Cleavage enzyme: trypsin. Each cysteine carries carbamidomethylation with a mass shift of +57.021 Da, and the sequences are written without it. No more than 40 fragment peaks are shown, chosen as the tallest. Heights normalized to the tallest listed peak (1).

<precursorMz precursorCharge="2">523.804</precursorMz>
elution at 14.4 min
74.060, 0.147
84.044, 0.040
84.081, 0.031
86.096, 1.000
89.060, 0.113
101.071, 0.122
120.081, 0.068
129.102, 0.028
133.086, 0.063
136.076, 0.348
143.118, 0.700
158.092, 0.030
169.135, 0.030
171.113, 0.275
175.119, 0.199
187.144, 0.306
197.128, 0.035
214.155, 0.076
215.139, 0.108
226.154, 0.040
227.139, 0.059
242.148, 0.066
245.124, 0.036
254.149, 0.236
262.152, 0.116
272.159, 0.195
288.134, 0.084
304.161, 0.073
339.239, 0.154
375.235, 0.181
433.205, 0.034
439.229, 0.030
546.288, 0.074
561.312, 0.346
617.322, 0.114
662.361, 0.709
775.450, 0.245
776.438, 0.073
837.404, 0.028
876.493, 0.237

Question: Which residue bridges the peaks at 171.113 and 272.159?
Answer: The difference is 101.046, which corresponds to threonine (T), residue mass 101.048.

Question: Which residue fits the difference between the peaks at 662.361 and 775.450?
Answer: They sit 113.089 apart, and that matches leucine or isoleucine (L/I) (residue mass 113.084).

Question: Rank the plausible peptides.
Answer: {"GLTLTWLSR": 0.99}

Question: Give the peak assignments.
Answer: y1 at 175.119 | y2 at 262.152 | y3 at 375.235 | y4 at 561.312 | y5 at 662.361 | y6 at 775.450 | y7 at 876.493 | b2 at 171.113 | b3 at 272.159 | y1-NH3 at 158.092 | y2-NH3 at 245.124 | b3-H2O at 254.149 | a2 at 143.118 | int LT-CO at 187.144 | int LT-H2O at 197.128 | int LT at 215.139 | int TW at 288.134 | immonium T at 74.060 | immonium L/I at 86.096

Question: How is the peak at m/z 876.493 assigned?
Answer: m/z 876.493, ion y7, the last 7 residues (TLTWLSR), charge 1+.

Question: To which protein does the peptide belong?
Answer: TonB-dependent receptor (EC547_05170, A0AB37UZX8, Helicobacter pylori), residues 769 to 777; number of other genes with the same peptide: 39.

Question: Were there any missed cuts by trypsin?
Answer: Count: 0.

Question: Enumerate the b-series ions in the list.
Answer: b2 and b3.